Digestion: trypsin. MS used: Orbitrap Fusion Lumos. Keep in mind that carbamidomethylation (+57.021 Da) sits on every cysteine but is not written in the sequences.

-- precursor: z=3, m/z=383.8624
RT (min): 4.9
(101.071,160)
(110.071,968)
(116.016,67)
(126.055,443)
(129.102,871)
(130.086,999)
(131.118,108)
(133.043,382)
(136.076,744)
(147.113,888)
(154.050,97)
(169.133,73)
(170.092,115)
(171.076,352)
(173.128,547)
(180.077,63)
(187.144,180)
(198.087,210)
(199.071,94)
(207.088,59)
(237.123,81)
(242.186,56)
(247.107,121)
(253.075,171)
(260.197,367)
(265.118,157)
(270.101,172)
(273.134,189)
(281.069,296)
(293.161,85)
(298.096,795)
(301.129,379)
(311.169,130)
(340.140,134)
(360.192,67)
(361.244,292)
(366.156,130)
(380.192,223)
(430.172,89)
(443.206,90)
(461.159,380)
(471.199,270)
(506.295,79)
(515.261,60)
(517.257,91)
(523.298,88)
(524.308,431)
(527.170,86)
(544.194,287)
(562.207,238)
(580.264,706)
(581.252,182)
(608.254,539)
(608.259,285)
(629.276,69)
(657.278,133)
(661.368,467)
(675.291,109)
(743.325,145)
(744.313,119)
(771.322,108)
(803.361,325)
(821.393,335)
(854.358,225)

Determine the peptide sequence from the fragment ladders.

Since the precursor at m/z 383.8624 has charge 3+, its neutral mass is 1148.565 Da.

From a start of water plus a proton (19.018), the y ions read from the C-terminal end:
y1 147.113: +128.095 = K
y2 260.197: +113.084 = L/I
y3 361.244: +101.047 = T
y4 524.308: +163.064 = Y
y5 661.368: +137.060 = H
y6 821.393: +160.025 = C(+57.02)
From the end of the y ladder to the whole peptide (MH+): 328.18 = residues not identified by this step

These steps get as far as {328.18}CHYTLK, leaving the gaps open. Each L may be isoleucine.

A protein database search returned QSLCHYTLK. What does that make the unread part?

The gap of 328.18 is QSL, calculated 328.175.
Its calculated mass is 1148.565 Da, and the precursor gives 1148.565.

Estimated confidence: firm
Annotated peaks:
147.113  y_1
260.197  y_2
361.244  y_3
524.308  y_4
661.368  y_5
821.393  y_6
129.102  y_1-H2O
130.086  y_1-NH3
242.186  y_2-H2O
506.295  y_4-H2O
198.087  b_2-H2O
199.071  b_2-NH3
311.169  b_3-H2O
471.199  b_4-H2O
608.259  b_5-H2O
771.322  b_6-H2O
101.071  a_1
461.159  int(CHY)
515.261  int(HYTL)
562.207  int(CHYT)
110.071  imm H
133.043  imm C(cam)
136.076  imm Y